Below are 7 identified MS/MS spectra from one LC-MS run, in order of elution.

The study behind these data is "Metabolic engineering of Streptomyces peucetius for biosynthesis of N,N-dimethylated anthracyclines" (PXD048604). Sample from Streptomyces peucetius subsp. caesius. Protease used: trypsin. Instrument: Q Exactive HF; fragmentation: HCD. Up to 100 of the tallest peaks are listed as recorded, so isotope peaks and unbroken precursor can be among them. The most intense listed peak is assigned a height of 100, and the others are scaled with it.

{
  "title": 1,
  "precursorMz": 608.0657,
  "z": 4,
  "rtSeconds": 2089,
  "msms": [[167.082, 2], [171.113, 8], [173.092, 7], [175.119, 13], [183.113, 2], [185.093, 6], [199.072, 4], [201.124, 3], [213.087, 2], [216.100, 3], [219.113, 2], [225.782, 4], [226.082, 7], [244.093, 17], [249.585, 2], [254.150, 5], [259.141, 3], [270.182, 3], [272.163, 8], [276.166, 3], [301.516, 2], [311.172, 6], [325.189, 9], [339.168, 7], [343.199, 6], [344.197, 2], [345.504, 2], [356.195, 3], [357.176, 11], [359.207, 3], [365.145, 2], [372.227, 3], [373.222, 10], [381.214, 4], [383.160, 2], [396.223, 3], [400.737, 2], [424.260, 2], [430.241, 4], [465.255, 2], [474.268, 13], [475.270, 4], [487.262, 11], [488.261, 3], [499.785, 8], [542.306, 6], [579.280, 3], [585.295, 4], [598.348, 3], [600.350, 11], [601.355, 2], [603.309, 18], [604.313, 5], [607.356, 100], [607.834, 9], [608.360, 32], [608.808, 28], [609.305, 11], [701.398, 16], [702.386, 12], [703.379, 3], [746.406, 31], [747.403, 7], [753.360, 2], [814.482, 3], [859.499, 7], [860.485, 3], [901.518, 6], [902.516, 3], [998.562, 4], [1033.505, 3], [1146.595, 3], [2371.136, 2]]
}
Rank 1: AVTAVATGSTTNHALTTEVETPTR as its M+1 isotope
Confidence in the match: highly likely, 90%
Alternative assignments: none
Molecular formula: C101H170N30O39
Assignments:
  175.119 y1
  276.166 y2
  373.222 y3
  474.268 y4
  603.309 y5
  702.386 y6
  1033.505 y9
  1146.595 y10
  171.113 b2
  272.163 b3
  343.199 b4
  259.141 y2-NH3
  356.195 y3-NH3
  585.295 y5-H2O
  254.150 b3-H2O
  325.189 b4-H2O
  424.260 b5-H2O
  475.270 y4 M+1
  604.313 y5 M+1

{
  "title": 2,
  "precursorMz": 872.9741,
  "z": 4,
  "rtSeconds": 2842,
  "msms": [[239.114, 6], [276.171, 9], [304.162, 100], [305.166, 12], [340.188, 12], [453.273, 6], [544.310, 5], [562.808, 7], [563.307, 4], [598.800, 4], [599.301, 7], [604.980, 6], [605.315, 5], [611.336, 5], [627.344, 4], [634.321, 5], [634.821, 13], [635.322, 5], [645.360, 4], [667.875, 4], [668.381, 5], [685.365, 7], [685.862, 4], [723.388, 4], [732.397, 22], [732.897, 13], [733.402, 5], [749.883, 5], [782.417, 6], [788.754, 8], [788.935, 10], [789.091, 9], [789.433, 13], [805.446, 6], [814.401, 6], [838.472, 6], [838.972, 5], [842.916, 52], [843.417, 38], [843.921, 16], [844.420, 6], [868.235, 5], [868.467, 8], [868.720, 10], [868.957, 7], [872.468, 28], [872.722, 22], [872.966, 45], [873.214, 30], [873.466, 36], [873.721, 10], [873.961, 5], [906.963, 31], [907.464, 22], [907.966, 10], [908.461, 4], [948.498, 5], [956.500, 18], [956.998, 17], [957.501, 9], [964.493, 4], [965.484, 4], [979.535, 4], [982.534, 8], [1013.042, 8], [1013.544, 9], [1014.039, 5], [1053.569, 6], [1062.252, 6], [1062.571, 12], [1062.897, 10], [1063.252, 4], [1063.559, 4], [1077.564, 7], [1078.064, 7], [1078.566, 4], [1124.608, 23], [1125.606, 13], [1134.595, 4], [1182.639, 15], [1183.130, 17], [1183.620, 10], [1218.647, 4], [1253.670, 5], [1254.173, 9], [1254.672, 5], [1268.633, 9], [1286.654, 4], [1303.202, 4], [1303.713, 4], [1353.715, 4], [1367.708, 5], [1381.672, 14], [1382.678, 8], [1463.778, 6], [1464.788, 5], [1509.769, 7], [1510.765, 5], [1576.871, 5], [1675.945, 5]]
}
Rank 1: GSKGTLTHTVAAPIEIVKGEEGVLNVTRPNDER as its M+1 isotope
Confidence in the match: almost certain, 99%
Alternative assignments: none
Molecular formula: C149H251N45O51
Assignments:
  304.162 y2
  685.365 y12++
  749.883 y13++
  814.401 y14++
  842.916 y15++
  906.963 y16++
  604.980 y16+++
  956.500 y17++
  1013.042 y18++
  1077.564 y19++
  1182.639 y21++
  788.754 y21+++
  1253.670 y23++
  1303.202 y24++
  1353.715 y25++
  948.498 y26+++
  544.310 b6
  645.360 b7
  782.417 b8
  982.534 b10
  1053.569 b11
  1124.608 b12
  562.808 b12++
  611.336 b13++
  667.875 b14++
  1463.778 b15
  732.397 b15++
  1576.871 b16
  788.935 b16++
  1675.945 b17
  838.472 b17++
  1062.252 b31+++
  598.800 y10-NH3++
  627.344 b7-H2O
  723.388 b15-H2O++
  868.467 p-NH3++++
  872.722 p++++
  239.114 int(TH)
  340.188 int(PIE)
  453.273 int(PIEI)
  305.166 y2 M+1
  563.307 b12++ M+1
  599.301 y10-NH3++ M+1
  605.315 y16+++ M+1
  668.381 b14++ M+1
  685.862 y12++ M+1
  732.897 b15++ M+1
  733.402 b15++ M+2
  789.091 y21+++ M+1
  789.433 b16++ M+1
  838.972 b17++ M+1
  843.417 y15++ M+1
  843.921 y15++ M+2
  844.420 y15++ M+3
  868.720 p-NH3++++ M+1
  872.966 p++++ M+1
  873.214 p++++ M+2
  873.466 p++++ M+3
  907.464 y16++ M+1
  907.966 y16++ M+2
  908.461 y16++ M+3
  956.998 y17++ M+1
  957.501 y17++ M+2
  1013.544 y18++ M+1
  1014.039 y18++ M+2
  1078.064 y19++ M+1
  1078.566 y19++ M+2
  1125.606 b12 M+1
  1183.130 y21++ M+1
  1254.173 y23++ M+1
  1254.672 y23++ M+2
  1303.713 y24++ M+1
  1464.788 b15 M+1

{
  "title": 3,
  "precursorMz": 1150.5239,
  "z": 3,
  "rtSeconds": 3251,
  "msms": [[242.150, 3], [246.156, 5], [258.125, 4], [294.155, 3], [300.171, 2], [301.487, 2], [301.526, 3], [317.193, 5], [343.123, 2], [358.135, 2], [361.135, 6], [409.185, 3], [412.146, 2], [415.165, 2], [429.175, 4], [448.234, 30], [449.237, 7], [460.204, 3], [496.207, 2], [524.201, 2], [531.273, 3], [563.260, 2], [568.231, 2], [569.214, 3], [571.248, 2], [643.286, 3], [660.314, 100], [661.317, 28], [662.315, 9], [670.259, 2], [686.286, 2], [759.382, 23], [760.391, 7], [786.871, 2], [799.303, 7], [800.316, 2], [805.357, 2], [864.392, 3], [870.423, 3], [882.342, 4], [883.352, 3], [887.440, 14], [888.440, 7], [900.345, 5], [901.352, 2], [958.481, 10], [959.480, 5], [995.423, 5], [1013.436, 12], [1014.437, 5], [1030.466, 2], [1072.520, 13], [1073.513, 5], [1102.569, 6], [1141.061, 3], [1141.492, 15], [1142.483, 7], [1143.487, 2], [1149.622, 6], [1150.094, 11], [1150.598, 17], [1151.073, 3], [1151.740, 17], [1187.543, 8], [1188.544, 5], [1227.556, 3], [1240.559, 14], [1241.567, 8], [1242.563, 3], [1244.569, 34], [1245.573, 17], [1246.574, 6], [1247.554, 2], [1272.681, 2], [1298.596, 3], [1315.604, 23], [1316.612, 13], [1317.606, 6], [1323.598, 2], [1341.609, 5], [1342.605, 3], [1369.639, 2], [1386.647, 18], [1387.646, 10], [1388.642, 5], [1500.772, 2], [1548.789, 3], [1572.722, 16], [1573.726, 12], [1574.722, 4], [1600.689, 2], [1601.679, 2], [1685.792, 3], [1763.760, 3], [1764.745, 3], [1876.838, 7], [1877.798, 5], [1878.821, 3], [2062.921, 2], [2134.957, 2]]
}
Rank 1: GHVDC[Carbamidomethyl]TETLQVTGSDYIWAAGDNAQVPDMAAR as its M+1 isotope
Confidence in the match: almost certain, 99%
Alternative assignments: none
Molecular formula: C145H222N42O52S2
Assignments:
  246.156 y2
  317.193 y3
  448.234 y4
  563.260 y5
  660.314 y6
  759.382 y7
  887.440 y8
  958.481 y9
  1072.520 y10
  1187.543 y11
  1244.569 y12
  1315.604 y13
  1386.647 y14
  1572.722 y15
  786.871 y15++
  1685.792 y16
  294.155 b3
  409.185 b4
  569.214 b5
  670.259 b6
  799.303 b7
  900.345 b8
  1013.436 b9
  1141.492 b10
  571.248 b10++
  1240.559 b11
  1341.609 b12
  1600.689 b15
  1763.760 b16
  1876.838 b17
  2062.921 b18
  643.286 y6-NH3
  882.342 b8-H2O
  995.423 b9-H2O
  1323.598 b12-H2O
  242.150 int(LQ)
  258.125 int(WA)
  300.171 int(IW)
  358.135 int(AGDN)
  361.135 int(TGSD)
  415.165 int(PDMA)
  429.175 int(DNAQ)
  449.237 y4 M+1
  661.317 y6 M+1
  662.315 y6 M+2
  760.391 y7 M+1
  883.352 b8-H2O M+1
  888.440 y8 M+1
  901.352 b8 M+1
  959.480 y9 M+1
  1014.437 b9 M+1
  1188.544 y11 M+1
  1241.567 b11 M+1
  1242.563 b11 M+2
  1245.573 y12 M+1
  1246.574 y12 M+2
  1316.612 y13 M+1
  1317.606 y13 M+2
  1342.605 b12 M+1
  1387.646 y14 M+1
  1388.642 y14 M+2
  1573.726 y15 M+1
  1574.722 y15 M+2
  1601.679 b15 M+1

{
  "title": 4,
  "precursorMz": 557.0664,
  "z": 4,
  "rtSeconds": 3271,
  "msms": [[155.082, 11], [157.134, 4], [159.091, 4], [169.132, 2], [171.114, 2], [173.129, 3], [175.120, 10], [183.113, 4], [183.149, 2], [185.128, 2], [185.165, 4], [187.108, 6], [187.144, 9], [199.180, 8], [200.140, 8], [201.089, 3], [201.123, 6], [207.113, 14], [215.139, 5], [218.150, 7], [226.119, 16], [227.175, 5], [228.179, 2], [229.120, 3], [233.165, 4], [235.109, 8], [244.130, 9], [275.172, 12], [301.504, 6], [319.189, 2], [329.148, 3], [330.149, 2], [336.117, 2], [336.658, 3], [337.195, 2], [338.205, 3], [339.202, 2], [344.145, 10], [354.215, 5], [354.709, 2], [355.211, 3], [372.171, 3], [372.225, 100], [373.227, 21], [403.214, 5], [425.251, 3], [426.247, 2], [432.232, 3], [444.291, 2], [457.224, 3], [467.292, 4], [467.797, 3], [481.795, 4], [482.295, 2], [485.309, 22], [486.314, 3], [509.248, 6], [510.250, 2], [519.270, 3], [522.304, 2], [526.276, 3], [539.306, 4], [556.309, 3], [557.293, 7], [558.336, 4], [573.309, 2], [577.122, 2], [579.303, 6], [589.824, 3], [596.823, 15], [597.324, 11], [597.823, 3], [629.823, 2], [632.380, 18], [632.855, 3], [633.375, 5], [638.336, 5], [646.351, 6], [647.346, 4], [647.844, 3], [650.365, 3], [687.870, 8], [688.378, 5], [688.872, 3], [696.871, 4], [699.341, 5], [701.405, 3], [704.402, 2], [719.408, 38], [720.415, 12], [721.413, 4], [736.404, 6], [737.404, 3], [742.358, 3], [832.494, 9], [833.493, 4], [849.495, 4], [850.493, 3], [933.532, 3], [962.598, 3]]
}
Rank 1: KAHGDKVILDDVTLSFLPGAK as its M+1 isotope
Confidence in the match: almost certain, 99%
Alternative assignments: none
Molecular formula: C101H166N26O30
Assignments:
  218.150 y2
  275.172 y3
  372.225 y4
  485.309 y5
  632.380 y6
  719.408 y7
  832.494 y8
  933.532 y9
  200.140 b2
  337.195 b3
  509.248 b5
  736.404 b7
  849.495 b8
  425.251 b8++
  481.795 b9++
  539.306 b10++
  596.823 b11++
  646.351 b12++
  696.871 b13++
  201.123 y2-NH3
  354.215 y4-H2O
  701.405 y7-H2O
  183.113 b2-NH3
  319.189 b3-H2O
  687.870 b13-H2O++
  155.082 int(PG)
  187.144 int(TL-CO)
  199.180 int(IL-CO)
  207.113 int(SF-CO)
  215.139 int(TL)
  226.119 int(PGA)
  227.175 int(IL)
  229.120 int(LD)
  235.109 int(SF)
  244.130 int(DK)
  339.202 int(LPGA)
  344.145 int(LDD)
  373.227 y4 M+1
  482.295 b9++ M+1
  486.314 y5 M+1
  510.250 b5 M+1
  597.324 b11++ M+1
  597.823 b11++ M+2
  688.378 b13-H2O++ M+1
  720.415 y7 M+1
  721.413 y7 M+2
  737.404 b7 M+1
  833.493 y8 M+1
  850.493 b8 M+1

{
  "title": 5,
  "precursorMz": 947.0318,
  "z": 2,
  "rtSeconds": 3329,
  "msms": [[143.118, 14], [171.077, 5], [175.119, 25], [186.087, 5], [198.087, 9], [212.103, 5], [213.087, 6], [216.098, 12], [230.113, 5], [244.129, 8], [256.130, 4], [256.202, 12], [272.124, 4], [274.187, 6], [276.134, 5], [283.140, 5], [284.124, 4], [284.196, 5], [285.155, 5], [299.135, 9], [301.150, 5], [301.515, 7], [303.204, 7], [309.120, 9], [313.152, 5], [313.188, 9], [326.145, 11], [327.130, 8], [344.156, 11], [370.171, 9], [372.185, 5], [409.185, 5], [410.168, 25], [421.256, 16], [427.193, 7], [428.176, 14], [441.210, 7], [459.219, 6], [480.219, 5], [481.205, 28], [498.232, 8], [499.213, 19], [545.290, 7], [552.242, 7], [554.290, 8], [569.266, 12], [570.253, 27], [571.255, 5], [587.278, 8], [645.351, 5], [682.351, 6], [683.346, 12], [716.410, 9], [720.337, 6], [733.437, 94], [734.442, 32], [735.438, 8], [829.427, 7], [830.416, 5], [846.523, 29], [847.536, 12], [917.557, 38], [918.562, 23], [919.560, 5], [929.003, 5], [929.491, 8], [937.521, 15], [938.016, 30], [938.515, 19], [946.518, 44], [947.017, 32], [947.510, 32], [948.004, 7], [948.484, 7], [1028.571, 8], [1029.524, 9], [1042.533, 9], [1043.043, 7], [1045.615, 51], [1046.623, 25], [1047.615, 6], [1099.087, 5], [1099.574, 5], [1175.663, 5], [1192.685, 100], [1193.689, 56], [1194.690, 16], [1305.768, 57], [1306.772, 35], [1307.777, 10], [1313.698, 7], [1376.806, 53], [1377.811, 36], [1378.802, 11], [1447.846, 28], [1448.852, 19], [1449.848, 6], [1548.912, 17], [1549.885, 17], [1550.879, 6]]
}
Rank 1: QSQTAALFQALPSKFVR as its M+1 isotope
Confidence in the match: almost certain, 99%
Alternative assignments: none
Molecular formula: C86H138N24O24
Assignments:
  175.119 y1
  274.187 y2
  421.256 y3
  733.437 y6
  846.523 y7
  917.557 y8
  1045.615 y9
  1192.685 y10
  1305.768 y11
  1376.806 y12
  1447.846 y13
  216.098 b2
  344.156 b3
  587.278 b6
  716.410 y6-NH3
  1175.663 y10-NH3
  198.087 b2-H2O
  326.145 b3-H2O
  327.130 b3-NH3
  427.193 b4-H2O
  428.176 b4-NH3
  498.232 b5-H2O
  499.213 b5-NH3
  569.266 b6-H2O
  570.253 b6-NH3
  682.351 b7-H2O
  829.427 b8-H2O
  937.521 p-H2O++
  938.016 p-NH3++
  946.518 p++
  212.103 int(QT-H2O)
  230.113 int(QT)
  244.129 int(TAA)
  276.134 int(FQ)
  283.140 int(QTA-H2O)
  301.150 int(QTA)
  313.188 int(QAL)
  372.185 int(QTAA)
  571.255 b6-NH3 M+1
  734.442 y6 M+1
  918.562 y8 M+1
  919.560 y8 M+2
  938.515 p-NH3++ M+1
  947.017 p++ M+1
  1046.623 y9 M+1
  1193.689 y10 M+1
  1194.690 y10 M+2
  1306.772 y11 M+1
  1307.777 y11 M+2
  1377.811 y12 M+1
  1448.852 y13 M+1
  1449.848 y13 M+2

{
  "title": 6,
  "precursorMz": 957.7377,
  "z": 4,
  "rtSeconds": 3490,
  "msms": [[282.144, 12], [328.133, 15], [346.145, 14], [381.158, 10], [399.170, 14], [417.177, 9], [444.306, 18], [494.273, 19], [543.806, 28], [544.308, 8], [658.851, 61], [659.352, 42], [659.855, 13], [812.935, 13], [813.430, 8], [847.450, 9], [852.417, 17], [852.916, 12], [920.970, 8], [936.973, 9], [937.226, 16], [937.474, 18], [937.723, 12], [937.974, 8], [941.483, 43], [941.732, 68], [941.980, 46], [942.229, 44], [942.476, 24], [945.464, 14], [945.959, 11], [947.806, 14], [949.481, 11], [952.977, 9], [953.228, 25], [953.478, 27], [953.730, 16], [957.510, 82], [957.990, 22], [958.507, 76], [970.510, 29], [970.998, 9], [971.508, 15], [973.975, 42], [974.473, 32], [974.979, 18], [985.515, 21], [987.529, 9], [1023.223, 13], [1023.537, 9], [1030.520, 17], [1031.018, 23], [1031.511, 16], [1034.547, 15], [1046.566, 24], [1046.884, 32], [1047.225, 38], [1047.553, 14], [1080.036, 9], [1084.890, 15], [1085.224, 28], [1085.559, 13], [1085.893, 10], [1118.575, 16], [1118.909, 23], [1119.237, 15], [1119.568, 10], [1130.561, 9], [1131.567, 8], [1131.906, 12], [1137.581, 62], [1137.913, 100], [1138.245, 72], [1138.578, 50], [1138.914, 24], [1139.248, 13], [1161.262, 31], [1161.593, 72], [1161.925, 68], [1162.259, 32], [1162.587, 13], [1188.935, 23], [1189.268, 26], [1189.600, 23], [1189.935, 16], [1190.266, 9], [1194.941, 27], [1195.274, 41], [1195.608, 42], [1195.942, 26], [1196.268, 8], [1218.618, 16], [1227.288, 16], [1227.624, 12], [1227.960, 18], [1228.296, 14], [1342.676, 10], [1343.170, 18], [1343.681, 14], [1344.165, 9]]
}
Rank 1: M[Oxidation]PTAGTDALLRPGAQATVIGWGNTDTEVPSFPDRLR as its M+1 isotope
Confidence in the match: almost certain, 98%
Alternative assignments: none
Molecular formula: C166H264N48O54S
Assignments:
  444.306 y3
  987.529 y8
  494.273 y8++
  543.806 y9++
  658.851 y11++
  852.417 y15++
  945.464 y16++
  973.975 y17++
  1030.520 y18++
  1080.036 y19++
  1130.561 y20++
  1342.676 y25++
  1046.566 y29+++
  1084.890 y30+++
  1118.575 y31+++
  1137.581 y32+++
  1161.262 y33+++
  1194.941 y34+++
  1227.288 y35+++
  346.145 b3
  417.177 b4
  970.510 y8-NH3
  282.144 b3-CH4SO
  328.133 b3-H2O
  399.170 b4-H2O
  941.483 p-CH4SO++++
  952.977 p-H2O++++
  953.228 p-NH3++++
  544.308 y9++ M+1
  659.352 y11++ M+1
  659.855 y11++ M+2
  852.916 y15++ M+1
  941.732 p-CH4SO++++ M+1
  941.980 p-CH4SO++++ M+2
  942.229 p-CH4SO++++ M+3
  945.959 y16++ M+1
  953.478 p-NH3++++ M+1
  953.730 p-NH3++++ M+2
  971.508 y8-NH3 M+1
  974.473 y17++ M+1
  974.979 y17++ M+2
  1031.018 y18++ M+1
  1031.511 y18++ M+2
  1085.224 y30+++ M+1
  1085.559 y30+++ M+2
  1085.893 y30+++ M+3
  1118.909 y31+++ M+1
  1119.237 y31+++ M+2
  1119.568 y31+++ M+3
  1137.913 y32+++ M+1
  1138.245 y32+++ M+2
  1138.578 y32+++ M+3
  1161.593 y33+++ M+1
  1161.925 y33+++ M+2
  1162.259 y33+++ M+3
  1195.274 y34+++ M+1
  1195.608 y34+++ M+2
  1195.942 y34+++ M+3
  1227.624 y35+++ M+1
  1227.960 y35+++ M+2
  1228.296 y35+++ M+3
  1343.170 y25++ M+1
  1343.681 y25++ M+2

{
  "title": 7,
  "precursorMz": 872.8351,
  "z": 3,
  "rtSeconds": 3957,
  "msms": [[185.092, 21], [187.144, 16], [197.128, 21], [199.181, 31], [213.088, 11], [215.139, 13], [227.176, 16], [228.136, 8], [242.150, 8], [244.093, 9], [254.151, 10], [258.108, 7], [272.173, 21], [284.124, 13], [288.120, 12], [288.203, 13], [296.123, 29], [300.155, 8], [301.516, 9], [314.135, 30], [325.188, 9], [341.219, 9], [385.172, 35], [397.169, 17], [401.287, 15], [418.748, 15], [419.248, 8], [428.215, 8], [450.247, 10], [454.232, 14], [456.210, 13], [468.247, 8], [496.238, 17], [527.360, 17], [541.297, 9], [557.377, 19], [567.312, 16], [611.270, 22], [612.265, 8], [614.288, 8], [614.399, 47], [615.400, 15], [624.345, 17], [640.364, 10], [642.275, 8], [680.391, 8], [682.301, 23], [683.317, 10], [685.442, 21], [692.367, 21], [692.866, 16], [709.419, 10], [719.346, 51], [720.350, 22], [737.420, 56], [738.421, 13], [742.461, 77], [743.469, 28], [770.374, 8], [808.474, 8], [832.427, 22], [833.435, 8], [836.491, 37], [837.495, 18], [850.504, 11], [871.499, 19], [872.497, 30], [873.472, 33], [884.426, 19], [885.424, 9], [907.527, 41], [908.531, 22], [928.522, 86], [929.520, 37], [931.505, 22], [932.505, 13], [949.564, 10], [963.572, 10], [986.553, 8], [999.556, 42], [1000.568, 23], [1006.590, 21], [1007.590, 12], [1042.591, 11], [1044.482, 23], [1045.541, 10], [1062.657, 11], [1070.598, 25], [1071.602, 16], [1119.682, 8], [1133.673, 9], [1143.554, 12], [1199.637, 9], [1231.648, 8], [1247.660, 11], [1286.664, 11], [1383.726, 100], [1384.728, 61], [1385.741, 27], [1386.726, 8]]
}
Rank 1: LIPVGAELGLVAVPSEAAGEGAGGVLLR as its M+1 isotope
Confidence in the match: almost certain, 99%
Alternative assignments: none
Molecular formula: C117H199N31O36
Assignments:
  288.203 y2
  401.287 y3
  557.377 y5
  614.399 y6
  685.442 y7
  742.461 y8
  928.522 y10
  999.556 y11
  1070.598 y12
  1199.637 y13
  1286.664 y14
  1383.726 y15
  692.367 y15++
  227.176 b2
  680.391 b7
  850.504 b9
  1062.657 b11
  199.181 a2
  872.497 p+++
  228.136 int(VGA)
  244.093 int(GEG)
  254.151 int(PVG)
  258.108 int(GAE)
  288.120 int(SEA)
  296.123 int(PSE-H2O)
  300.155 int(ELG)
  314.135 int(PSE)
  325.188 int(PVGA)
  341.219 int(GLVA)
  385.172 int(PSEA)
  454.232 int(PVGAE)
  456.210 int(PSEAA)
  567.312 int(PVGAEL)
  615.400 y6 M+1
  692.866 y15++ M+1
  743.469 y8 M+1
  929.520 y10 M+1
  1000.568 y11 M+1
  1071.602 y12 M+1
  1384.728 y15 M+1
  1385.741 y15 M+2